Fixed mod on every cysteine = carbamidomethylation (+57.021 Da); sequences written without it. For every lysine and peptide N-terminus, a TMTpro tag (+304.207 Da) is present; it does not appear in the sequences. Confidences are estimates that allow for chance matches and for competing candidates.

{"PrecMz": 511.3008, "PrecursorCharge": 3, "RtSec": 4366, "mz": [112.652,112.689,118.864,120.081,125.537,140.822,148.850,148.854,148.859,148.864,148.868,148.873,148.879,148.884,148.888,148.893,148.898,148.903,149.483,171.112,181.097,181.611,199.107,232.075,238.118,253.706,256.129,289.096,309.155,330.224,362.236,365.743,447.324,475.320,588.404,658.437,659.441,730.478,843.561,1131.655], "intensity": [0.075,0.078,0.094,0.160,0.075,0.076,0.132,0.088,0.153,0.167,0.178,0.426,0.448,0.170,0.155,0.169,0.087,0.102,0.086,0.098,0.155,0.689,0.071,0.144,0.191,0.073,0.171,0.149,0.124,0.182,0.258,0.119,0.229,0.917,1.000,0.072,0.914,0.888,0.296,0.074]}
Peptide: GLIAAICAGPTAL, probability 99%
Molecular formula: C62[13C]7H119N15[15N]2O19S
Calculated mass: 1530.8764 Da
Precursor error: +2.7 ppm
Matched intensity: 57%
Bond coverage: 7 of 12
Organism: Homo sapiens
Order taken from the database: C7-G9, P10-L13
Annotation:
  171.112 PT-CO internal
  181.097 PT-H2O internal
  199.107 PT internal
  232.075 CA internal
  238.118 GPT-H2O internal
  256.129 GPT internal
  289.096 CAG internal
  362.236 b1
  447.324 a2
  475.320 b2
  588.404 b3
  659.441 b4
  730.478 b5
  843.561 b6
  1131.655 b9

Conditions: Sample from Homo sapiens. Sample details: material: Merkel cell carcinoma cells. The peptides come from proteins digested with trypsin. Instrument used: Orbitrap Eclipse. Fragmentation used: HCD.